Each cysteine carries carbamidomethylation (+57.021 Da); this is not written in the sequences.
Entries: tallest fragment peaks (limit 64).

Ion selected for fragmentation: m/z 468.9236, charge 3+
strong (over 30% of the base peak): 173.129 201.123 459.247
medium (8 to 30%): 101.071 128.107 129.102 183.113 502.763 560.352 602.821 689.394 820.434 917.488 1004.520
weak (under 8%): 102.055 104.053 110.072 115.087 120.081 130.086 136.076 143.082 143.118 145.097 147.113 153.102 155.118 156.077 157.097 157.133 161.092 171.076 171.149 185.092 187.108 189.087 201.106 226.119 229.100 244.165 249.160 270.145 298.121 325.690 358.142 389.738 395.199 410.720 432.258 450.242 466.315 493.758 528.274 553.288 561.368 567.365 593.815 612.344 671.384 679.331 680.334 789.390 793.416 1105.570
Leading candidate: TVVTSPMEGTVRK
Estimated probability: 0.99
Mods: none
Chemical formula: C59H105N17O20S
Theoretical neutral mass: 1403.7442 Da
Error: +3.4 ppm
Intensity explained: 75%
Protein: Pyruvate carboxylase, mitochondrial (PC, P11498)
Neutral mass: 1403.749 Da
Annotation: 147.113 is y1, 560.352 is y5, 689.394 is y6, 820.434 is y7, 410.720 is y7(2+), 917.488 is y8, 459.247 is y8(2+), 1004.520 is y9, 502.763 is y9(2+), 1105.570 is y10, 553.288 is y10(2+), 602.821 is y11(2+), 201.123 is b2, 129.102 is y1-18, 130.086 is y1-17, 671.384 is y6-18, 450.242 is y8-18(2+), 493.758 is y9-18(2+), 593.815 is y11-18(2+), 183.113 is b2-18, 173.129 is a2, 157.097 is internal SP-28, 161.092 is internal TS-28, 171.076 is internal TS-18, 185.092 is internal SP, 189.087 is internal TS, 201.106 is internal PM-28, 229.100 is internal PM, 358.142 is internal PME, 102.055 is immonium E, 104.053 is immonium M

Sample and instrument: Taxonomy: Homo sapiens. Fragmentation method: HCD.